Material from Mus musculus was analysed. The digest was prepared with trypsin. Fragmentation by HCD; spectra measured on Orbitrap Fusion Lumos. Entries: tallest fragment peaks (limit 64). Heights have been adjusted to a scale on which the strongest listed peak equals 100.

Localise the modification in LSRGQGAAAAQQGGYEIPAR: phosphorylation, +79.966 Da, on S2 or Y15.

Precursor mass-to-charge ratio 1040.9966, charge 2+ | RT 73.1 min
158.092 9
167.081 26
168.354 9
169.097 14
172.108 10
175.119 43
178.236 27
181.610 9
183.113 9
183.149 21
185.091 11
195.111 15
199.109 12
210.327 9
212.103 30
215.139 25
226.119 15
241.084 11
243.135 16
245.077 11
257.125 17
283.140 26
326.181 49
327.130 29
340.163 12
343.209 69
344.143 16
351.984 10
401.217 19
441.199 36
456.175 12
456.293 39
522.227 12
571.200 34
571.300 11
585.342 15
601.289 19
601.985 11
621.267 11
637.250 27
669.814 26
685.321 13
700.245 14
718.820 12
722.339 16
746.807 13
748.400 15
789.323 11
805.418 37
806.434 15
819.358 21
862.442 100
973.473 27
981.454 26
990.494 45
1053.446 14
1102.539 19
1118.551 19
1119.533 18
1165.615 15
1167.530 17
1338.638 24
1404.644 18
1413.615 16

The fragment evidence, y7 at 805.418, y8 at 862.442 and y9 at 990.494, agrees with S2 but not with Y15. Site assignment: S2 (LS(ph)RGQGAAAAQQGGYEIPAR).

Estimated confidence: 0.99
Ion assignments: 158.09 (y1-NH3), 175.12 (y1), 183.11 (b2-H3PO4), 257.13 (QGA internal), 326.18 (y3-NH3), 343.21 (y3), 456.29 (y4), 585.34 (y5), 748.40 (y6), 805.42 (y7), 862.44 (y8), 973.47 (y9-NH3), 990.49 (y9), 1118.55 (y10)